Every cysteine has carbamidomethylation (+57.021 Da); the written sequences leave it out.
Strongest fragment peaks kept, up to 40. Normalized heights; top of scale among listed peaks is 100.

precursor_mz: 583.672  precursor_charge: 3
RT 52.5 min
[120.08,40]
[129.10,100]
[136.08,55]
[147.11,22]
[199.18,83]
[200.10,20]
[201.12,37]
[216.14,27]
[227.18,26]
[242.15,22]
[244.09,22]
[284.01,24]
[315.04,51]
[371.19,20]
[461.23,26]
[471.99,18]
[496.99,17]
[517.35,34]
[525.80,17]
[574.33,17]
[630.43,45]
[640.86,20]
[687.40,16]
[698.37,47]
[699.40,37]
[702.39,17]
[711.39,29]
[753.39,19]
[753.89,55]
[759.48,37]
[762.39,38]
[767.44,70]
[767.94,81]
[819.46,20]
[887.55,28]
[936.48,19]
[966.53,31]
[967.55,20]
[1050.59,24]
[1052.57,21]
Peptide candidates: {"SKLQEIYQELTRLK": 0.99}
Chemical formula: C78H133N21O24; Theoretical neutral mass: 1747.9832 Da; Intensity explained: 45%; Backbone bonds with an ion: 7 of 13; Measured neutral mass: 1747.994 Da
Identified fragments:
| m/z | ion |
|---|---|
| 129.10 | y1-H2O |
| 767.94 | y12²⁺ iso1 |
| 767.44 | y12²⁺ |
| 136.08 | imm Y |
| 630.43 | y5 |
| 759.48 | y6 |
| 699.40 | b6 |
| 517.35 | y4 |
| 887.55 | y7 |
| 216.14 | b2 |
| 1050.59 | y8 |
| 147.11 | y1 |
| 371.19 | int(LQE) |
| 525.80 | y8²⁺ |
| 702.39 | y11-NH3²⁺ |

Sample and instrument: The sample derives from Homo sapiens. Enzymatic digestion was performed using trypsin. Fragmentation mode: HCD.